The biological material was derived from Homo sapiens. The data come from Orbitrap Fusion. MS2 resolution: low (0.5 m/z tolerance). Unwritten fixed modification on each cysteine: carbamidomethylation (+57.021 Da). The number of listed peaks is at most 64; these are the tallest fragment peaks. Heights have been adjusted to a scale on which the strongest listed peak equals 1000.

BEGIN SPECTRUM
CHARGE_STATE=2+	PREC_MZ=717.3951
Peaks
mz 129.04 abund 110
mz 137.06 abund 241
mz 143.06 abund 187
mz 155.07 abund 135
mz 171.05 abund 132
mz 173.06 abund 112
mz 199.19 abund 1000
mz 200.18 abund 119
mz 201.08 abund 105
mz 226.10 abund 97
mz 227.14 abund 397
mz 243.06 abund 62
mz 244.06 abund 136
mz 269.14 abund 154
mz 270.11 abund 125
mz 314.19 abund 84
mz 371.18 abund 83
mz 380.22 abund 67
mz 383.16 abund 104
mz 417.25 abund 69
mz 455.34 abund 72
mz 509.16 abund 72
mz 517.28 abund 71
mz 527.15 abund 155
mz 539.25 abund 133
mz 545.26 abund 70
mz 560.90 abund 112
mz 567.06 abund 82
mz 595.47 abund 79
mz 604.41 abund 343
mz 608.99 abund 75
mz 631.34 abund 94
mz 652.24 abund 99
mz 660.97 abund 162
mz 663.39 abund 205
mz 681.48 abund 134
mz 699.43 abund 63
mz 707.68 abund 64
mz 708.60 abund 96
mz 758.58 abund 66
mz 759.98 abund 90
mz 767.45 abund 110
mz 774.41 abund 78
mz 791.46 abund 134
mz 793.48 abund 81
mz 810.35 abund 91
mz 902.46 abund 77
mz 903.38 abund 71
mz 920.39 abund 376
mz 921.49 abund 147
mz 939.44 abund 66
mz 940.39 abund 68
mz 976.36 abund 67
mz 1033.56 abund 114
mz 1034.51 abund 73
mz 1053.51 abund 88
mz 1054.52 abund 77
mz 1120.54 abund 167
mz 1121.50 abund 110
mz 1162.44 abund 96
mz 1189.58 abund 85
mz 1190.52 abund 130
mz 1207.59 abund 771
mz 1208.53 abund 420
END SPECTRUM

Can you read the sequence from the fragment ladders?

Converting the precursor at m/z 717.3951 (2+) to neutral mass gives 1432.776 Da.

y fragments, read from the C-terminus, starting with one water and one proton (19.018):
y? 155.07: +136.05 = a gap (residues unknown)
y? 269.14: +114.07 = N
y? 527.15: +258.01 = a gap consistent with E + E
y? 663.39: +136.24 = a gap (residues unknown)
y? 791.46: +128.07 = K/Q
y? 920.39: +128.93 = E
y? 1033.56: +113.17 = L/I
y? 1120.54: +86.98 = S
y? 1207.59: +87.05 = S
Taking the last y ion from MH+ leaves 226.19 = possibly E + P, or L/I + L/I

b ions read from the N-terminal end; the starting point is a proton (1.007):
b2 227.14: +226.13 = possibly E + P, or L/I + L/I
b3 314.19: +87.05 = S

The steps fix [226.13 Da]SSLE(K/Q)[136.24 Da][258.01 Da]N[136.05 Da], where a mass stands for residues that they leave open. Leu and Ile weigh the same, so both are written L.

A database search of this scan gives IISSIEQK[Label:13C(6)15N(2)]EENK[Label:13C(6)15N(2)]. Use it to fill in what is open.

226.13: II, 226.168 by calculation
136.24: K[Label:13C(6)15N(2)], 136.109 by calculation
258.01: EE, 258.085 by calculation
136.05: K[Label:13C(6)15N(2)], 136.109 by calculation
Its calculated mass is 1432.774 Da, and the precursor gives 1432.776.

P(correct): 99%
Fragment assignments:
- 199.19: a2
- 1207.59: y10
- 1208.53: y10 isotope
- 227.14: b2
- 920.39: y7
- 604.41: y10++
- 137.06: y1-H2O
- 663.39: y5
- 1120.54: y9
- 660.97: y11++
- 527.15: y4
- 269.14: y2
- 921.49: y7 isotope
- 155.07: y1
- 791.46: y6
- 1190.52: y10-NH3
- 1033.56: y8
- 560.90: y9++
- 1121.50: y9 isotope
- 383.16: b4-H2O
- 708.60: precursor-H2O++
- 1189.58: y10-H2O
- 314.19: b3
- 595.47: y10-H2O++
- 774.41: y6-NH3
- 902.46: y7-H2O
- 1034.51: y8 isotope
- 509.16: y4-H2O
- 517.28: y8++
- 380.22: y3-H2O